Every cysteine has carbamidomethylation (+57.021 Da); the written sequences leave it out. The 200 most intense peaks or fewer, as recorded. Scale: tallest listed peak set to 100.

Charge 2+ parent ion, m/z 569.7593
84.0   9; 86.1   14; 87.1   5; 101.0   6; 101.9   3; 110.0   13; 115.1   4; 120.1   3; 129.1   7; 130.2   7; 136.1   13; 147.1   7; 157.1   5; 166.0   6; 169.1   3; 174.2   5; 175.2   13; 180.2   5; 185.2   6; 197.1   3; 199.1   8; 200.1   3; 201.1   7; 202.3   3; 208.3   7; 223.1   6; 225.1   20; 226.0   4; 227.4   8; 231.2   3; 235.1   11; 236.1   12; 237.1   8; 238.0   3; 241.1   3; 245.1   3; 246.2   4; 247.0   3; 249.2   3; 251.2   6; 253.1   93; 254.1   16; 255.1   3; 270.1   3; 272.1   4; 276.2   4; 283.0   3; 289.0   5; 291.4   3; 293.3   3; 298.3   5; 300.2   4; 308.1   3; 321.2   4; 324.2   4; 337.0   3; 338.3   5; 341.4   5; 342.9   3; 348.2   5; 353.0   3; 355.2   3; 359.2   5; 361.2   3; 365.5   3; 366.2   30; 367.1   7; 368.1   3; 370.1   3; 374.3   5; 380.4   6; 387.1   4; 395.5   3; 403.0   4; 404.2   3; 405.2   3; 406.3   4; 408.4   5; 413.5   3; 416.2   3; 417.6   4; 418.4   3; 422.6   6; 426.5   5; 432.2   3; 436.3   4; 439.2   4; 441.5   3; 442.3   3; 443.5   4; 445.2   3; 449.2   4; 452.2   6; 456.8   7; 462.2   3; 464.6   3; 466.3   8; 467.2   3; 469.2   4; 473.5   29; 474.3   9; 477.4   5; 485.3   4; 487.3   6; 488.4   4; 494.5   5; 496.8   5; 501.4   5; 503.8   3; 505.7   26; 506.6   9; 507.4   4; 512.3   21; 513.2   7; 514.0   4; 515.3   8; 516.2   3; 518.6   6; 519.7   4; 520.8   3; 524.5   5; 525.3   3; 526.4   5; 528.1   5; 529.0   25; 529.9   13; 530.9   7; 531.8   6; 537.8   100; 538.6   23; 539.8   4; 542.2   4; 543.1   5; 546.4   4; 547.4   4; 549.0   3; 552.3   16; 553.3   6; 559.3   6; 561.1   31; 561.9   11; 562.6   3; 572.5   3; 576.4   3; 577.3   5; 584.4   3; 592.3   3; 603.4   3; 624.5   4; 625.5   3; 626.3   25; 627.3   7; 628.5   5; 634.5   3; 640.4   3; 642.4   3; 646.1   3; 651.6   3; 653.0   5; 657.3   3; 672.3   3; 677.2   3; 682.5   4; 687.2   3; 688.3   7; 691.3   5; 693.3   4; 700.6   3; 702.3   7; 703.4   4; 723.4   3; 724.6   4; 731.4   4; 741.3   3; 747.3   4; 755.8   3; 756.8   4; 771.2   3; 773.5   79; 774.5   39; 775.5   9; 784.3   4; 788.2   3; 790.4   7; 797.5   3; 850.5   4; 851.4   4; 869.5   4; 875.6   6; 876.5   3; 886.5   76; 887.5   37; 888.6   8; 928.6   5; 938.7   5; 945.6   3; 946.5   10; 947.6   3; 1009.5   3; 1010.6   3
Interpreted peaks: y1 +R (175.2), y3 +QY (466.3), y4 +C (626.3), y5 +F (773.5), y6 +L (886.5), y7(2+) +H (512.3), b2 +DH (253.1), b3 +L (366.2), b2-H2O (235.1), b3-H2O (348.2), b7-H2O (946.5), a2 (225.1), prec-H2O(2+) (561.1), L/I immonium (86.1), H immonium (110.0), Y immonium (136.1), b3+i (367.1), y3+i (467.2), y4+i (627.3), y5+i (774.5), y6+i (887.5), b7-H2O+i (947.6)
ID: DHLFCQYR (very strong)
Calculated monoisotopic mass: 1137.5026 Da; Matched intensity: 36%; Bond coverage: 6 of 7; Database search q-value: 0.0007; From protein: 2-oxoisovalerate dehydrogenase subunit alpha (TGME49_239490, S8GG59); Position in protein: 274-281; Precursor neutral mass: 1137.504 Da; Order taken from the database: Q6-Y7

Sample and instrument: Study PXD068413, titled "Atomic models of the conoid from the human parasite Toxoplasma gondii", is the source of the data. Sample: Toxoplasma gondii. Isolated conoid preparation run on 12% Bis-Tris SDS-PAGE, lanes cut into three sections and pooled, in-gel trypsin digestion; 2 h gradient on C18 CSH nanocolumn, Orbitrap Eclipse OT-IT-HCD. Digestion protease: trypsin. Measurements were performed with Orbitrap Eclipse as the instrument. MS2 resolution: low (0.5 m/z tolerance).